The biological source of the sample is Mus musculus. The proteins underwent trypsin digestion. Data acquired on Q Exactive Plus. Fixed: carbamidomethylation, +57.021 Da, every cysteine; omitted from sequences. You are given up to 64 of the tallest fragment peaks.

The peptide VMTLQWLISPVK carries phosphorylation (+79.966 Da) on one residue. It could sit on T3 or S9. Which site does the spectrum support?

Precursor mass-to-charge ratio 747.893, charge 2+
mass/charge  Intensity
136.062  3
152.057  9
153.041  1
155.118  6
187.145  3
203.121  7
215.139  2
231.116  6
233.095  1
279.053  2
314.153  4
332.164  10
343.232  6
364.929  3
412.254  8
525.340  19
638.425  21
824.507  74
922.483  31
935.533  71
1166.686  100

The modification lies on S9, hence VMTLQWLIS[+79.9663]PVK. What is seen for b3 at 332.164 and y7 at 922.483 fits S9 and does not fit T3.

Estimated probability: 99%
Explained peaks: {"343.23": "y3", "922.48": "y7", "231.12": "b2", "332.16": "b3", "412.25": "y4-98", "525.34": "y5-98", "638.43": "y6-98", "824.51": "y7-98", "1166.69": "y10-98", "314.15": "b3-18", "203.12": "a2", "187.15": "int(TL-28)", "215.14": "int(TL)", "233.10": "int(MT)"}